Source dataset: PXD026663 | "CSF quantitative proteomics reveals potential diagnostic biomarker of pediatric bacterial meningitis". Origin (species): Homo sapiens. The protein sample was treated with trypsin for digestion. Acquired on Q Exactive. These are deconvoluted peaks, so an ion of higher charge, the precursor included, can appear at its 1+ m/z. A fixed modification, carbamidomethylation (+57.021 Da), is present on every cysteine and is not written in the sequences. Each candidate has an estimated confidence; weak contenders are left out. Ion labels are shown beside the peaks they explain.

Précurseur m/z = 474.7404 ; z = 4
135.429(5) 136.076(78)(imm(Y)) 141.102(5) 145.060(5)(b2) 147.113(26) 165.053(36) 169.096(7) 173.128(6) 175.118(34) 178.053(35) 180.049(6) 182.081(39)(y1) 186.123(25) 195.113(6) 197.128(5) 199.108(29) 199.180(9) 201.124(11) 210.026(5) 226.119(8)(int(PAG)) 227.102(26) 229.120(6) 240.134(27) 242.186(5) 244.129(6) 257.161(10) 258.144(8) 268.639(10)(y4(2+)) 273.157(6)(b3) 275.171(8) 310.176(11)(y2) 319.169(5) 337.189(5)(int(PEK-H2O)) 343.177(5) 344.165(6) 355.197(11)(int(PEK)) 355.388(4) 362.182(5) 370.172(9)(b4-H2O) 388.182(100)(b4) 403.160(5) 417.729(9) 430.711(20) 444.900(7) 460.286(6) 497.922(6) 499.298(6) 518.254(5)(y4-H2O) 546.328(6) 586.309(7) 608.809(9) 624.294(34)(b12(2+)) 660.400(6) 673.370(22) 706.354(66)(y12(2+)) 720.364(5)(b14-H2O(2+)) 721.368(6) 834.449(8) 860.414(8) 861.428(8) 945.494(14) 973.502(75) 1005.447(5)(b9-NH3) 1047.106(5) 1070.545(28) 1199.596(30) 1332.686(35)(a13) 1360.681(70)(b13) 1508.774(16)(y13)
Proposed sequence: SGKDPN[Ammonia-loss]HFRPAGLPEKY [leaning]
Precursor neutral mass: 1894.932 Da